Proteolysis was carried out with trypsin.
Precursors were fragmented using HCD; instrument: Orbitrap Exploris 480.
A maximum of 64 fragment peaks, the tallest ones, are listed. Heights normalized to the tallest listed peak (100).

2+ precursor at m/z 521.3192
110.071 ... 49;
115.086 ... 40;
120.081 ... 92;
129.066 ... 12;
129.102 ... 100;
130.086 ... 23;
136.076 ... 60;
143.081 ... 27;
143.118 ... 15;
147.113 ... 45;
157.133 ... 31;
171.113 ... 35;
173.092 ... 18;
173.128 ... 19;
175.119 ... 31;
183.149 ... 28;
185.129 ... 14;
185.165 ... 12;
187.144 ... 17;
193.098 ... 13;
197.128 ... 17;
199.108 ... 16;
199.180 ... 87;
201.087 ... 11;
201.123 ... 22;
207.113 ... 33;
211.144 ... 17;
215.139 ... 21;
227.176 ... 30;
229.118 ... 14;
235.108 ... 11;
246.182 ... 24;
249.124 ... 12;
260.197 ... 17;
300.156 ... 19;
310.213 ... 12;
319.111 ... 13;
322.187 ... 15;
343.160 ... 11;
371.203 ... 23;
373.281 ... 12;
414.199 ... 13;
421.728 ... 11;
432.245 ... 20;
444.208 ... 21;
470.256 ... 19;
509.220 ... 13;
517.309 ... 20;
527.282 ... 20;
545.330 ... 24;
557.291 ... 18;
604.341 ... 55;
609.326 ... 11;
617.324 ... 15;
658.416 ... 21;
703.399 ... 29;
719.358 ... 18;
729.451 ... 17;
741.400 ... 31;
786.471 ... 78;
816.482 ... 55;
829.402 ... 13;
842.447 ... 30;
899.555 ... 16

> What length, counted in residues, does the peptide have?
Number of residues: 11.

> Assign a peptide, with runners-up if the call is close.
AALGGDIALLK - 99%

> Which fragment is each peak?
129.102 (y1-H2O); 786.471 (y8); 147.113 (y1); 115.086 (a2); 143.081 (b2); 130.086 (y1-NH3); 729.451 (y7); 260.197 (y2); 899.555 (y9); 373.281 (y3)

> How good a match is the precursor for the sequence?
m/z (calc) = 521.3188; error = +0.8 ppm.

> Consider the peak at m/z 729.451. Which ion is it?
That's y7 at m/z 729.451, in other words the last 7 residues (GDIALLK), charge 1+.

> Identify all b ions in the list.
b2.

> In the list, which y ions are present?
y1, y2, y3, y7, y8 and y9.